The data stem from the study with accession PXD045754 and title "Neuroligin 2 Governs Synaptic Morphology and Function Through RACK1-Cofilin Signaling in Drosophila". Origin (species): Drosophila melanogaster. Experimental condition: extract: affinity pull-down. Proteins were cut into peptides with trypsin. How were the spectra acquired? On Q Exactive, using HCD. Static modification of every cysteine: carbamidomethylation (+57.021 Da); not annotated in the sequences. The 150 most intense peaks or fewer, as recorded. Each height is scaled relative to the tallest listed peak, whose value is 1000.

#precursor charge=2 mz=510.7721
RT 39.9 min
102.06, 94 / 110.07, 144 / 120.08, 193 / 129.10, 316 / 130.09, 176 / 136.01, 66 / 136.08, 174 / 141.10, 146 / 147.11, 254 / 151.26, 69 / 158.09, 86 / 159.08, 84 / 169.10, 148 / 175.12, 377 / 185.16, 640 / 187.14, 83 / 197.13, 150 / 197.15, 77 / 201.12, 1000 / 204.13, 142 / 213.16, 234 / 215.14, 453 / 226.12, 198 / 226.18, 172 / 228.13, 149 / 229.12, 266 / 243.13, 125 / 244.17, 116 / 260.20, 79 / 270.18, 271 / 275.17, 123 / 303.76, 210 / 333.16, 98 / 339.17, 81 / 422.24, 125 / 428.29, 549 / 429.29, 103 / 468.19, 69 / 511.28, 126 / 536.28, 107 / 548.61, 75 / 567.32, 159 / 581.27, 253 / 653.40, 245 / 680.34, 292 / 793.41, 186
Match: IEEINFAGK
Posterior probability: 99%
Chemical formula: C46H73N11O15
Theoretical neutral mass: 1019.5288 Da
Share of listed intensity explained: 23%
Bonds covered: 6 of 8
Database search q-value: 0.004
From protein: Apolipoprotein lipid transfer particle (Apoltp, Q7KTG2)
Position in protein: 1257-1265
Species: Drosophila melanogaster
Precursor neutral mass: 1019.530 Da
Residues the ladder does not order: I1-E2, E3-I4
Assigned peaks:
  102.06 Imm-E
  120.08 Imm-F
  129.10 y1-H2O
  130.09 y1-NH3
  147.11 y1
  204.13 y2
  215.14 a2
  243.13 b2
  275.17 y3
  422.24 y4
  536.28 y5